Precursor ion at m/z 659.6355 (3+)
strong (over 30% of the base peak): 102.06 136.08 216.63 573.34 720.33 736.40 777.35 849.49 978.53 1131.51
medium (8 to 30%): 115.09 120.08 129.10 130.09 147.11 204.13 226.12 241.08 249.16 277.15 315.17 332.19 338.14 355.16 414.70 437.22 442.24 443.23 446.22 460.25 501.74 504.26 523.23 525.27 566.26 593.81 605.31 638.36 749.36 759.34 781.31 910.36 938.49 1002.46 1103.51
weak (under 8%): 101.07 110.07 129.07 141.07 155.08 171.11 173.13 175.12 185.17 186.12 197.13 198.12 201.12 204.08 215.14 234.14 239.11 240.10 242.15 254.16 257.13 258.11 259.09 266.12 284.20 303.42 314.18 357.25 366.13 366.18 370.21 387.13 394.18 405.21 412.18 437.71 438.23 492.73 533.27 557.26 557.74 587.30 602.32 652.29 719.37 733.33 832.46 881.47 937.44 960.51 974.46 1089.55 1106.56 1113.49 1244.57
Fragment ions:
101.07,immonium Q
102.06,immonium E
110.07,immonium H
120.08,immonium F
129.10,y1-H2O
130.09,y1-NH3
147.11,y1
234.14,y2
266.12,b2
394.18,b3
438.23,y4
523.23,b4
525.27,y5
638.36,y6
781.31,b6
881.47,y9
910.36,b7
938.49,y10
Peptide: HQQEEEEEGGSVLSGFSK
Confidence: 90%
Next best: none
Formula: C82H125N23O34
Calculated mass: 1975.8759 Da
Measured neutral mass: 1975.885 Da

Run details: For digestion, trypsin was used. Method used for fragmentation: HCD.